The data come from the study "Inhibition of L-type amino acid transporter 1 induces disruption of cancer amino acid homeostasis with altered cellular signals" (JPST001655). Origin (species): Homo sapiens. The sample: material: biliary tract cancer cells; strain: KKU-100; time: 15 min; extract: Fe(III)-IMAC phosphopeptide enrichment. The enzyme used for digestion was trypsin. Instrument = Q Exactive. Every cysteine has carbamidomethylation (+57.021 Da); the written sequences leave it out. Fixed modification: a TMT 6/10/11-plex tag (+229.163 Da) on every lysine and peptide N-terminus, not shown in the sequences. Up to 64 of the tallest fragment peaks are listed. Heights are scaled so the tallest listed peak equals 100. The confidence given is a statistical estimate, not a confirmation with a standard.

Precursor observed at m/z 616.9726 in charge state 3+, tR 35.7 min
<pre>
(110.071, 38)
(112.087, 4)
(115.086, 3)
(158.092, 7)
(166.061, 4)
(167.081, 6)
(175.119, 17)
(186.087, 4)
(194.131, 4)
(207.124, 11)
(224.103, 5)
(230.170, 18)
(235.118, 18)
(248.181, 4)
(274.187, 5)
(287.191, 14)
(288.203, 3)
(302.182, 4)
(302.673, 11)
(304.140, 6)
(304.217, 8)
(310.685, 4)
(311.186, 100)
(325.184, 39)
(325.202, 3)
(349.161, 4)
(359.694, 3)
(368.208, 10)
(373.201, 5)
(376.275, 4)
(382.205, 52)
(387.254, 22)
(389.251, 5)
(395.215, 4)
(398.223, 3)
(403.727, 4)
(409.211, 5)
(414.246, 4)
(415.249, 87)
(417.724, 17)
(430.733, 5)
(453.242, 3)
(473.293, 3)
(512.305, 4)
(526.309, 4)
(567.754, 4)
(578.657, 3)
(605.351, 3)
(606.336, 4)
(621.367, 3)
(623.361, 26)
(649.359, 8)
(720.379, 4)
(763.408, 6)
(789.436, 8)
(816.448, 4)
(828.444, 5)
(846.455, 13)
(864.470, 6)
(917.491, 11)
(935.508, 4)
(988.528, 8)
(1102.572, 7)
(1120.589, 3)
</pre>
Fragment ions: [(175.12, "y1 +R"), (288.20, "y2 +L"), (389.25, "y3 +T"), (526.31, "y4 +H"), (623.36, "y5 +P"), (287.19, "b1 +G"), (415.25, "b2 +Q"), (512.31, "b3 +P"), (649.36, "b4 +H"), (325.18, "b4++"), (763.41, "b5 +N"), (382.21, "b5++"), (417.72, "b6++ +A"), (453.24, "b7++ +A"), (158.09, "y1-NH3"), (605.35, "y5-H2O"), (606.34, "y5-NH3"), (789.44, "y7-H3PO4"), (846.46, "y8-H3PO4"), (917.49, "y9-H3PO4"), (988.53, "y10-H3PO4"), (1102.57, "y11-H3PO4"), (398.22, "b2-NH3"), (373.20, "b5-H2O++"), (409.21, "b6-NH3++"), (387.25, "a2"), (621.37, "a4"), (186.09, "internal NA"), (207.12, "internal PH-CO"), (235.12, "internal PH"), (349.16, "internal PHN"), (110.07, "imm. H"), (112.09, "imm. R-NH3"), (230.17, "tag ion")]
Proposed peptide: GQPHNAAGPS(+79.97)PHTLR
Conf.: 99%
Elemental formula: C73[13C]4H123N25[15N]O25P
Precursor mass error: -1.9 ppm
Protein: Rho GTPase-activating protein 17 (ARHGAP17, Q68EM7)
Specificity: one end was not made by the enzyme
Stretches of unproven order: G8-S10